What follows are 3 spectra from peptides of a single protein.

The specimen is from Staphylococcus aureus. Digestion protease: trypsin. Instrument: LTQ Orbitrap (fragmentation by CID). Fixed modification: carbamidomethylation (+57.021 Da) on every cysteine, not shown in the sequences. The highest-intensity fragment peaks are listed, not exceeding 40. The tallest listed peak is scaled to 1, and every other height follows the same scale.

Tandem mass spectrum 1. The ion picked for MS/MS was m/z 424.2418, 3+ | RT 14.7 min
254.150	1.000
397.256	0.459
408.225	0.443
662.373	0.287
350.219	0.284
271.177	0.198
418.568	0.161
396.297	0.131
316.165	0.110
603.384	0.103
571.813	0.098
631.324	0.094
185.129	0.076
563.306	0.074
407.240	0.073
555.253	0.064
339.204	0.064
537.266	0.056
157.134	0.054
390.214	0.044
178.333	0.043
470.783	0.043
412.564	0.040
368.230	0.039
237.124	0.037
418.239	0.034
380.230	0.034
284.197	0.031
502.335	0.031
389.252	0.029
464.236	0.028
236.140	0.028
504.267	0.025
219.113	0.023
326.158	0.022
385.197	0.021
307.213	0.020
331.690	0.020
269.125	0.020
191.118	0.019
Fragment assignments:
* 418.568 = parent-NH3 3+
* 603.384 = y5
* 571.813 = y10 2+
* 555.253 = b5
* 470.783 = y8 2+
* 418.239 = parent-H2O 3+
* 502.335 = y4
* 389.252 = y3
* 326.158 = b6-NH3 2+
* 385.197 = b7 2+
* 269.125 = b5-H2O 2+
Best candidate: KSDSHITILTR [firm, 99%]

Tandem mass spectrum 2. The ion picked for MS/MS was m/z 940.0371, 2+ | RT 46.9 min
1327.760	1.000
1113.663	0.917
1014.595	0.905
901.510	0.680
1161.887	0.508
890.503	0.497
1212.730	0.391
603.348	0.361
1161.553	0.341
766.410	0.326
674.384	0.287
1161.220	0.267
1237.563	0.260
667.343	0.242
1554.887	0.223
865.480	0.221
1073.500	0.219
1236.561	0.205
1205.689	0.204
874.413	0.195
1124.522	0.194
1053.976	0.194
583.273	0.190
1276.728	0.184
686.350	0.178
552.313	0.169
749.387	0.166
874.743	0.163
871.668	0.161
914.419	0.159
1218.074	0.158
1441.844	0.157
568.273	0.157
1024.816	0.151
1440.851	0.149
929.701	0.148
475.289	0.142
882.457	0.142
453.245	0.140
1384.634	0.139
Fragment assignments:
* 1327.760 = y13
* 1113.663 = y11
* 1014.595 = y10
* 901.510 = y9
* 890.503 = y17 2+
* 1212.730 = y12
* 603.348 = y6
* 766.410 = b7
* 674.384 = y7
* 667.343 = b6
* 1554.887 = y15
* 865.480 = b8
* 1205.689 = b11
* 1276.728 = b12
* 552.313 = b5
* 749.387 = b7-NH3
* 1441.844 = y14 M+1
* 568.273 = internal PQNID
* 1440.851 = y14
* 475.289 = y4
* 453.245 = internal PQNI
Best candidate: VPQNIDVVINLAGATLNK [firm, 99%]

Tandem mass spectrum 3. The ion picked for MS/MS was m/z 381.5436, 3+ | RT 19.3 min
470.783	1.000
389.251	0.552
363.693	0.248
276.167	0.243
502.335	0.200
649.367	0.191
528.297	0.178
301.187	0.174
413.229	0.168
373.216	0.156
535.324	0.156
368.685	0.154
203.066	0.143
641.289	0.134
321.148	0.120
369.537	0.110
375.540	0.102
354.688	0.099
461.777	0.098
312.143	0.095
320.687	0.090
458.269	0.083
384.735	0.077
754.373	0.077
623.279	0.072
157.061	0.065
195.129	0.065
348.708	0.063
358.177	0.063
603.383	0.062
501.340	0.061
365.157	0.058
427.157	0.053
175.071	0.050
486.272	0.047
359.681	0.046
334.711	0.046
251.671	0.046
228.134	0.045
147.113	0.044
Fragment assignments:
* 470.783 = y8 2+
* 389.251 = y3
* 276.167 = y2
* 502.335 = y4
* 528.297 = y9 2+
* 368.685 = b7-H2O 2+
* 203.066 = b2
* 641.289 = b6
* 321.148 = b6 2+
* 375.540 = parent-H2O 3+
* 461.777 = y8-H2O 2+
* 312.143 = b6-H2O 2+
* 754.373 = b7
* 623.279 = b6-H2O
* 195.129 = y3 2+
* 603.383 = y5
* 427.157 = b4
* 175.071 = a2
* 251.671 = y4 2+
Best candidate: SDSHITILTR [firm, 99%]

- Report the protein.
  Epimerase family protein SAV0769 (SAV0769, Q99VK8).

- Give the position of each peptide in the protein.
  KSDSHITILTR (23-33), SDSHITILTR (24-33), VPQNIDVVINLAGATLNK (57-74).

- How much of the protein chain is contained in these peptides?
  10% (29 of 300 residues).